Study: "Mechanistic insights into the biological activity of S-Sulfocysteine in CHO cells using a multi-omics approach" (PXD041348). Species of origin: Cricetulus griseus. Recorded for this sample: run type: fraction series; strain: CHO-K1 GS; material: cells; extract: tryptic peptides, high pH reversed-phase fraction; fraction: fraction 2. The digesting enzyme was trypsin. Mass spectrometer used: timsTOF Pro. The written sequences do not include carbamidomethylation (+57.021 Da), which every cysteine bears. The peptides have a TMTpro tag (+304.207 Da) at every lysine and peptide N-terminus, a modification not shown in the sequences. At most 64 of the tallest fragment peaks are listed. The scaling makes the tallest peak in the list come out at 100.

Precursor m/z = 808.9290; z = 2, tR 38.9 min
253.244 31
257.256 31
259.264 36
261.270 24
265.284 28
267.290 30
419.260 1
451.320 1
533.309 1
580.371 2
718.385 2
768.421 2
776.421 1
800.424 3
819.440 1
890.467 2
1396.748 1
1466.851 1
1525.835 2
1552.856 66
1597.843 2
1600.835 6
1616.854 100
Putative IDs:
  NNGGATAM[Oxidation]EK (90%)
Modifications: oxidation on M8
Molecular formula: C54[13C]14H115N15[15N]4O23S
Intensity explained: 4%
Bonds covered: 7 of 9
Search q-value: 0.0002
Neutral mass: 1615.843 Da
Annotation:
253.244 31 none
257.256 31 none
259.264 36 none
261.270 24 none
265.284 28 none
267.290 30 none
419.260 1 b1
451.320 1 y1
533.309 1 b2
580.371 2 y2
718.385 2 b5
768.421 2 none
776.421 1 none
800.424 3 prec-NH3^2
819.440 1 b6
890.467 2 b7
1396.748 1 none
1466.851 1 none
1525.835 2 none
1552.856 66 none
1597.843 2 none
1600.835 6 none
1616.854 100 none